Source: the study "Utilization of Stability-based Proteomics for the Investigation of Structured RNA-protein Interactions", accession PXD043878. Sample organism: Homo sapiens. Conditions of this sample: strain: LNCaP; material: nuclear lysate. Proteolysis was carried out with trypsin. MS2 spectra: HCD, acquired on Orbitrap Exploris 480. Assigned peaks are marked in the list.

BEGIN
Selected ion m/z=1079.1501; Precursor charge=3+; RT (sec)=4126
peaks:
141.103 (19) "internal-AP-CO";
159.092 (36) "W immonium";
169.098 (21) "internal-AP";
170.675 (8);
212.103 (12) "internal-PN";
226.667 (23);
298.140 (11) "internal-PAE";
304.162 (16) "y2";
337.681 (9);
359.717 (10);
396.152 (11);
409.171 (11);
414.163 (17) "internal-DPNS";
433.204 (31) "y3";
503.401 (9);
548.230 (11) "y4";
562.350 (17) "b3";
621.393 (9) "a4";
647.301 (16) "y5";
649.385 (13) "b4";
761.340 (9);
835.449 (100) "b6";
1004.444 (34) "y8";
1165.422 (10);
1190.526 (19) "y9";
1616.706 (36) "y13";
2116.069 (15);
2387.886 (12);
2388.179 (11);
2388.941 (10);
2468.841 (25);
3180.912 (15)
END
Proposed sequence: (tmtpro)-GLSSADPNSDWNAPAEEWGNWVDEER (confidence 0.90)
PTMs: a TMTpro tag on the N-terminus
Molecular formula: C134[13C]7H200N36[15N]2O50
Monoisotopic mass: 3234.4451 Da
Precursor error: -5.1 ppm
Share of listed intensity explained: 69%
Bond coverage: 10 of 25
Protein: Protein LYRIC (MTDH, Q86UE4)
Organism: Homo sapiens
Precursor neutral mass: 3234.428 Da
Residues the ladder does not order: G1-S3, A5-D6, P7-A13, P14-E17, G19-W21, E25-R26